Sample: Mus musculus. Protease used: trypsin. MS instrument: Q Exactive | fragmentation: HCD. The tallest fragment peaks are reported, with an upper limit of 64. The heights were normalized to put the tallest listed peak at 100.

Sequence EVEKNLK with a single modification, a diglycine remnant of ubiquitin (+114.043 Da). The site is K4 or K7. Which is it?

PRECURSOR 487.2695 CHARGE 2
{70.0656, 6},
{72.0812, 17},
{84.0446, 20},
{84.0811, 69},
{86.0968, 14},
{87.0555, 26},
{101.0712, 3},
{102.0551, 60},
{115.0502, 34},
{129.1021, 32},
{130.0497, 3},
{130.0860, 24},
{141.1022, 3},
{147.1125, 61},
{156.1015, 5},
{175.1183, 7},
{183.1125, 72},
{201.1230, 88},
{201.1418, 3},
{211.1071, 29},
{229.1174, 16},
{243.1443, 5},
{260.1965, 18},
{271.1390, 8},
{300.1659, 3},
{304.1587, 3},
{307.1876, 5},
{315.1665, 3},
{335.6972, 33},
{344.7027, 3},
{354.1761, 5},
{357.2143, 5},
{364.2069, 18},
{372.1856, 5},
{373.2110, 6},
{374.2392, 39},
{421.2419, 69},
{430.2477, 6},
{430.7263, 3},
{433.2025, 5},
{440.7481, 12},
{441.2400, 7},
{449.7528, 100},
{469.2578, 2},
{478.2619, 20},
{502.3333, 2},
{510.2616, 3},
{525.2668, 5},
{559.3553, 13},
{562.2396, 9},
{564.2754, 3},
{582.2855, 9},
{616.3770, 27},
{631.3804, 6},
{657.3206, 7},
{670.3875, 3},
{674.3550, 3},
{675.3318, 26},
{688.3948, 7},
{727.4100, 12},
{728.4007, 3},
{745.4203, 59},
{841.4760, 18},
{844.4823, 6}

The site that agrees with y1 at 147.1125 and y2 at 260.1965 is K4 and not K7. The modification sits at K4, so the peptide is EVEK[GG]NLK.

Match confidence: 0.99
Annotated peaks: 72.08 is imm. V | 84.04 is imm. E-H2O | 84.08 is imm. K-NH3 | 86.10 is imm. L/I | 87.06 is imm. N | 102.06 is a1 | 129.10 is y1-H2O | 130.09 is y1-NH3 | 147.11 is y1 | 201.12 is a2 | 211.11 is b2-H2O | 229.12 is b2 | 260.20 is y2 | 354.18 is int EK[GG]-H2O | 357.21 is y3-NH3 | 364.21 is y5-H2O++ | 372.19 is int EK[GG] | 373.21 is y5++ | 374.24 is y3 | 478.26 is parent-H2O++ | 582.29 is b4-H2O | 616.38 is y4 | 727.41 is y5-H2O | 745.42 is y5 | 844.48 is y6